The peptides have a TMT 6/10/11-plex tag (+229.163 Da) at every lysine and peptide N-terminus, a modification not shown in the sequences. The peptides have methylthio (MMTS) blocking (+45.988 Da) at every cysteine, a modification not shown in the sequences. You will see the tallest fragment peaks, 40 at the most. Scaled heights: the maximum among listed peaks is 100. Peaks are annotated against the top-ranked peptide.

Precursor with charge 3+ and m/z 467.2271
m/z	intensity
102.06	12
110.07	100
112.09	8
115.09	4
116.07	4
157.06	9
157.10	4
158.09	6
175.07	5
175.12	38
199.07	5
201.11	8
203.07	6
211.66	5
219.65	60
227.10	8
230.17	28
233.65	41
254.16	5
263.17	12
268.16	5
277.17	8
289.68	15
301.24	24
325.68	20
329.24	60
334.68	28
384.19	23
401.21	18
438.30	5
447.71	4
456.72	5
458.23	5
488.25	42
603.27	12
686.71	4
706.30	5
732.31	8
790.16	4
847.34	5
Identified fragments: 102.06 immonium E | 110.07 immonium H | 112.09 immonium R-NH3 | 158.09 y1-NH3 | 175.07 int. SD-CO | 175.12 y1 | 201.11 y3++ | 203.07 int. SD | 227.10 int. PE | 230.17 whole tag | 233.65 b2++ | 268.16 b3-H2O++ | 277.17 b3++ | 301.24 a1 | 325.68 b4-H2O++ | 329.24 b1 | 334.68 b4++ | 384.19 y3-NH3 | 401.21 y3 | 438.30 a2 | 447.71 b6-H2O++ | 456.72 b6++ | 488.25 y4 | 603.27 y5 | 732.31 y6 | 847.34 y7
Leading candidate: VHSDEDSPER
Estimated confidence: secure
Calculated monoisotopic mass: 1398.6578 Da
Mass error: +1.2 ppm
Share of listed intensity explained: 79%
Bond coverage: 8 of 9
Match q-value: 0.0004
Observed mass: 1398.659 Da
Residues whose order the peaks leave open: P8-E9

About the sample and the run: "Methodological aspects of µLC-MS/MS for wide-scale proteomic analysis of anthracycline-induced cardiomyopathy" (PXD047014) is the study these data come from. This one is from Oryctolagus cuniculus. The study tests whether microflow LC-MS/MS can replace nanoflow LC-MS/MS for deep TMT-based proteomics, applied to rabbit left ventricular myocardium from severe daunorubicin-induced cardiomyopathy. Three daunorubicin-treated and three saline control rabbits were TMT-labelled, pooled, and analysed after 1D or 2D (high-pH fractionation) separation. Recorded for this sample: strain: New Zealand White; material: left ventricular myocardium; tmt channels: daunorubicin-treated and saline control, 3 animals each. Digestion was done with trypsin. Instrument and fragmentation method: Q Exactive, HCD.